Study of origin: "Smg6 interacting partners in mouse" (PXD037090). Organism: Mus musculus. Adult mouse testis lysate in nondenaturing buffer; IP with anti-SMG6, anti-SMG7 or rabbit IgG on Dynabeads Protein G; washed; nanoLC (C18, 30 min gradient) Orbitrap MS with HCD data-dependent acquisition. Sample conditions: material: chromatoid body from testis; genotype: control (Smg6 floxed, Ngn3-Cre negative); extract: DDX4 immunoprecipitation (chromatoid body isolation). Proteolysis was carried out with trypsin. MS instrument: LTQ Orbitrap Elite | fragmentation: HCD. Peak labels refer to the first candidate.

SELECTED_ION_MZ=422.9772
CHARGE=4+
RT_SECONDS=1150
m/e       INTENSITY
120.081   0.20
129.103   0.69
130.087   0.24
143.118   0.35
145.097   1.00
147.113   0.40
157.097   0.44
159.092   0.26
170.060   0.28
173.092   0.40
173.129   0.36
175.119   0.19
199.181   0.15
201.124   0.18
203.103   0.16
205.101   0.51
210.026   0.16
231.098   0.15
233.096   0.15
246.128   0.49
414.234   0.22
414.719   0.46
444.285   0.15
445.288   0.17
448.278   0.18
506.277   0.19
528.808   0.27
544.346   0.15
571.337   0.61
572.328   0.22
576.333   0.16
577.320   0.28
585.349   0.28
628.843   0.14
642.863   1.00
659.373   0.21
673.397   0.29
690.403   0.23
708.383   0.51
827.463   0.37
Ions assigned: a2 = 145.097, y11 2+ = 642.863, y1-H2O = 129.103, y12 2+ = 708.383, internal-TM-CO = 205.101, y1 = 147.113, b2 = 173.092, y7 = 827.463, y5 = 577.320, y10 2+ = 585.349, y9 2+ = 528.808, y1-NH3 = 130.087, y6 = 690.403, y7 2+ = 414.234, y13 3+ = 506.277, y4 = 448.278, internal-TM = 233.096
What it could be:
1) TATMDLTKHLESTLK, 99%
Matched intensity: 54%
Bond coverage: 10 of 14
From protein: Serine/threonine-protein kinase 31 (Stk31, Q99MW1)
Organism: Mus musculus
Precursor neutral mass: 1687.880 Da
Order not fixed by the main ion series: T1-A2, T7-K8, S12-L14